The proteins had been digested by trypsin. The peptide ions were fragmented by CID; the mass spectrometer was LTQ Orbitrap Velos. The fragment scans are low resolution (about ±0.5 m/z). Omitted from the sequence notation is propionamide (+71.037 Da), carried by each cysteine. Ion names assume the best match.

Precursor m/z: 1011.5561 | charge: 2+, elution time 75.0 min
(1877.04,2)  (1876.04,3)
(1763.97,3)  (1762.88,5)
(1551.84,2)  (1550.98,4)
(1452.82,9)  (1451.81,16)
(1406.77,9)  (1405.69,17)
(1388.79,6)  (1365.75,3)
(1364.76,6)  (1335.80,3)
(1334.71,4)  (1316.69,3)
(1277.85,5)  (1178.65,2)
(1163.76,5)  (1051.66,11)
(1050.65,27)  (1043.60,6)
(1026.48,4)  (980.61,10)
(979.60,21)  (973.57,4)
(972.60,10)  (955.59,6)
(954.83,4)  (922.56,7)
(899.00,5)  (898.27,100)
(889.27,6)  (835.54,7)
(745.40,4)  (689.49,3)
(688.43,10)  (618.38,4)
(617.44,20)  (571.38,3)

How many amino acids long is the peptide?
It has 19 residues.

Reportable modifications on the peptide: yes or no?
No, there is none to report.

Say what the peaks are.
- 617.44: y5
- 688.43: y6 +A
- 835.54: y7 +F
- 922.56: y8 +S
- 979.60: y9 +G
- 1050.65: y10 +A
- 1163.76: y11 +I
- 1277.85: y12 +N
- 1364.76: y13 +S
- 1451.81: y14 +S
- 1550.98: y15 +V
- 898.27: y17 2+ +PF
- 954.83: y18 2+ +L
- 571.38: b5
- 745.40: b7 +SS
- 972.60: b9 +NI
- 1043.60: b10 +A
- 1334.71: b13 +GSF
- 1405.69: b14 +A
- 1762.88: b17 +PFI
- 1876.04: b18 +I
- 955.59: b9-NH3
- 1026.48: b10-NH3
- 1316.69: b13-H2O
- 1388.79: b14-NH3
- 618.38: y5 iso1
- 689.49: y6 iso1
- 973.57: b9 iso1
- 980.61: y9 iso1
- 1051.66: y10 iso1
- 1335.80: b13 iso1
- 1365.75: y13 iso1
- 1406.77: b14 iso1
- 1452.82: y14 iso1
- 1551.84: y15 iso1
- 1763.97: b17 iso1
- 1877.04: b18 iso1

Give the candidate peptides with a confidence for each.
NLPFVSSNIAGSFAPFIIK
Probability correct: 99%

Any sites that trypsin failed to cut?
The peptide contains none.